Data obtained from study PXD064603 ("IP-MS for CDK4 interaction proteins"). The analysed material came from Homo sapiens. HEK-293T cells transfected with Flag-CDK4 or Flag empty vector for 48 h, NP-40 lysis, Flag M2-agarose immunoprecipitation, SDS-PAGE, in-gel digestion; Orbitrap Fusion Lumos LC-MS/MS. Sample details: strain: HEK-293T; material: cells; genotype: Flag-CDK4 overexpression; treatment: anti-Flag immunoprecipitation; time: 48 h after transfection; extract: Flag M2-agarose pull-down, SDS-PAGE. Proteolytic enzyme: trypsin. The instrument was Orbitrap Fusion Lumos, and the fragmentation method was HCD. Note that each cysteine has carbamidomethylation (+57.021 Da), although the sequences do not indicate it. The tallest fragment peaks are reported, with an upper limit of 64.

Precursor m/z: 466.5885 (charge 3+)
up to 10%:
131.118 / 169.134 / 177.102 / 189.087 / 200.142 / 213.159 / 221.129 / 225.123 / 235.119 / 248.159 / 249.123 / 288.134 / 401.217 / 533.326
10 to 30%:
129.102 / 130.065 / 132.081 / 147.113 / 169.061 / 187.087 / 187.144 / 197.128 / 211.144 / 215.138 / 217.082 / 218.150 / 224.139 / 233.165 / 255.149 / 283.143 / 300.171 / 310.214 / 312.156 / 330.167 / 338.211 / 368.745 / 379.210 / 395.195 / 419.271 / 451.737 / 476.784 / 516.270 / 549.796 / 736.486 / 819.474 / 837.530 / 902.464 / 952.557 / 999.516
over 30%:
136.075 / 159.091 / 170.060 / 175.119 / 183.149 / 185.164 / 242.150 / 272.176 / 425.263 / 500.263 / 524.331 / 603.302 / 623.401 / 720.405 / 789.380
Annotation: 159.09: imm(W), 175.12: y1+, 272.18: a2+, 300.17: b2+, 310.21: internal IVP, 379.21: y3+, 395.20: y6++, 451.74: y7++, 500.26: y8++, 516.27: y4+, 549.80: y9++, 603.30: y5+, 789.38: y6+, 902.46: y7+, 999.52: y8+
Call: WIVPLWSHFGR
Probability correct: 0.99
Chemical formula: C70H96N18O13
Calculated monoisotopic mass: 1396.7404 Da
Backbone bonds with an ion: 8 of 10
Precursor neutral mass: 1396.744 Da